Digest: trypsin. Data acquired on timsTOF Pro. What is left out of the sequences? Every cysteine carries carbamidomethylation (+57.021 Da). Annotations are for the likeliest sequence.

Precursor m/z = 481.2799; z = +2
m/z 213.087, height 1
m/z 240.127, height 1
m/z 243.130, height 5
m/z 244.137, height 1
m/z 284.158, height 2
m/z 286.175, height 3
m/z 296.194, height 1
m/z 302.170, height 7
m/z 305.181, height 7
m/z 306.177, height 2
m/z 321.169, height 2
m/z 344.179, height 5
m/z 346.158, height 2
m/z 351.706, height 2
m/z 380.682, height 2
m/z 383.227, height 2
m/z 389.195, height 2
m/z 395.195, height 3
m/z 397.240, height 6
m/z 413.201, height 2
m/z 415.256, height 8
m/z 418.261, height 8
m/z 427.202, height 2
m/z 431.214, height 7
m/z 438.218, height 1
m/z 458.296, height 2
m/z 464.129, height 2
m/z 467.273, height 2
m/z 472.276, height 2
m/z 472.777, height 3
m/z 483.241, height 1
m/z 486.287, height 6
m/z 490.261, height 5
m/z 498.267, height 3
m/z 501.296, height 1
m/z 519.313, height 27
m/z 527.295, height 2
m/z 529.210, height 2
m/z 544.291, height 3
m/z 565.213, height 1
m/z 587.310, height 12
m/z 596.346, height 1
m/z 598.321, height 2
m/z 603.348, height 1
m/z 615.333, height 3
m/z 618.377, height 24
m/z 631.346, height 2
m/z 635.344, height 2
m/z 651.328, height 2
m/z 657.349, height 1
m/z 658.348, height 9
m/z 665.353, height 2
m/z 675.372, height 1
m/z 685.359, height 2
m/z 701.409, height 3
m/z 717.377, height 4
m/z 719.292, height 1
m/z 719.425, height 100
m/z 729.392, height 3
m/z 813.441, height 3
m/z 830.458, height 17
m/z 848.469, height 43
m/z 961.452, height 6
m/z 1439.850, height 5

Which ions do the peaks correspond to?
* 719.425 = y7
* 848.469 = y8
* 519.313 = y5
* 618.377 = y6
* 830.458 = y8-H2O
* 418.261 = y4
* 305.181 = y3
* 302.170 = internal TVT
* 243.130 = b2
* 344.179 = b3
* 701.409 = y7-H2O
* 544.291 = b5
* 286.175 = internal TIA
* 472.777 = p-NH3(2+)
* 284.158 = internal TVT-H2O
* 351.706 = y7-NH3(2+)
* 472.276 = p-H2O(2+)
* 501.296 = y5-H2O

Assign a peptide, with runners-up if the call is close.
LETVTIASK
Reliability: 99%

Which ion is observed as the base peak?
Assignment for m/z 719.425: y7, i.e. the last 7 residues (TVTIASK), charge 1+.

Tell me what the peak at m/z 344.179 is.
m/z 344.179, ion b3, the first 3 residues (LET), charge 1+.

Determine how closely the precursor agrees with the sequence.
theoretical_mz=481.2819; error=-4.1 ppm.